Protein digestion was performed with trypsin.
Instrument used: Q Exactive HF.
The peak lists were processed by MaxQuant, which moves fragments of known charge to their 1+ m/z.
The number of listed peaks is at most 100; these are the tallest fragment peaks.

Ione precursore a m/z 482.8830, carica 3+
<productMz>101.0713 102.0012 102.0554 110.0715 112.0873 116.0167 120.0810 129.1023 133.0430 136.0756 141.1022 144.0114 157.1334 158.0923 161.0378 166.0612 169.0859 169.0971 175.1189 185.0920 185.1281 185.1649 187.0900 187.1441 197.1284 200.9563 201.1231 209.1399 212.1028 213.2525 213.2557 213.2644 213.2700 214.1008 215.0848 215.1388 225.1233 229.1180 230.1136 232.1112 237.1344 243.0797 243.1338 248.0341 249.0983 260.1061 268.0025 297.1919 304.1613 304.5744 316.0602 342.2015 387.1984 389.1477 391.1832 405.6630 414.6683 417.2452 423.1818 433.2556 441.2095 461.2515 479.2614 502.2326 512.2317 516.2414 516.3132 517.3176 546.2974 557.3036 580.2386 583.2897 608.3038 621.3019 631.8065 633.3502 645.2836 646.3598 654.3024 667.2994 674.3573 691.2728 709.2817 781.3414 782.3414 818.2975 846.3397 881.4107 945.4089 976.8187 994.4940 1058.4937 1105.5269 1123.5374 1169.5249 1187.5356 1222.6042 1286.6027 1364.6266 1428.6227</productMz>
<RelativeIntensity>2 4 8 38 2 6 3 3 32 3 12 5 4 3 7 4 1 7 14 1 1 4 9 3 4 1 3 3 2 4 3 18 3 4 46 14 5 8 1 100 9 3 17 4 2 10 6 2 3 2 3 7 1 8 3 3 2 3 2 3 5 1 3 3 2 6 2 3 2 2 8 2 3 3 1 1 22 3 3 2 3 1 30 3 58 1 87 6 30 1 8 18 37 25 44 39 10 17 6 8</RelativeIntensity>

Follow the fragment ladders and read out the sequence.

The uncharged mass of the precursor at m/z 482.8830 (3+) is 1445.627 Da.

y series read C-terminus first; origin at water plus a proton (19.018):
y1 175.1189: +156.1011 = R
y2 304.1613: +129.0424 = maybe E
y4 580.2386: +276.0773 = tentatively E + M(+15.99), order unknown
y5 709.2817: +129.0431 = E
y6 846.3397: +137.0580 = H
y7 945.4089: +99.0692 = V
y8 1058.4937: +113.0848 = L/I
y9 1187.5356: +129.0419 = E
y10 1286.6027: +99.0671 = V
Step from the last y ion to MH+: 160.03 = C(+57.02)

b-ion series, N-terminus onward, starting at 1.007 (a proton):
b2 260.1061: +259.0988 = tentatively C(+57.02) + V, or M + Q, order unknown
b3 389.1477: +129.0416 = E
b4 502.2326: +113.0849 = L/I

Putting the steps together: C[Carbamidomethyl]VELVHE{276.0773}{129.0424}R. This is not a full sequence. L = Leu or Ile.

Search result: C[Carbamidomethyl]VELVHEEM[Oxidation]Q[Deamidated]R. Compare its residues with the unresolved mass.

Gap 276.0773 -> EM[Oxidation] (276.078)
Gap 129.0424 -> Q[Deamidated] (129.043)
Peptide mass: 1445.628 Da (calculated).

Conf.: very strong
Labelled peaks:
- imm. E, 102.0554
- imm. H, 110.0715
- imm. R-NH3, 112.0873
- a1, 133.0430
- y1-NH3, 158.0923
- y1, 175.1189
- VE-CO internal, 201.1231
- VH-CO internal, 209.1399
- EL-CO internal, 215.1388
- EL-H2O internal, 225.1233
- VE internal, 229.1180
- a2, 232.1112
- VH internal, 237.1344
- EL internal, 243.1338
- b2, 260.1061
- y2, 304.1613
- VEL internal, 342.2015
- y3-CH4SO, 387.1984
- b3, 389.1477
- y6-H2O(2+), 414.6683
- ELVH internal, 479.2614
- b4, 502.2326
- y4-CH4SO, 516.2414
- y4, 580.2386
- b5-H2O, 583.2897
- y5-CH4SO, 645.2836
- y5-H2O, 691.2728
- y5, 709.2817
- y6-CH4SO, 782.3414
- y6, 846.3397
- y7-CH4SO, 881.4107
- y7, 945.4089
- y8-CH4SO, 994.4940
- y8, 1058.4937
- y9-CH4SO, 1123.5374
- y9-H2O, 1169.5249
- y9, 1187.5356
- y10-CH4SO, 1222.6042
- y10, 1286.6027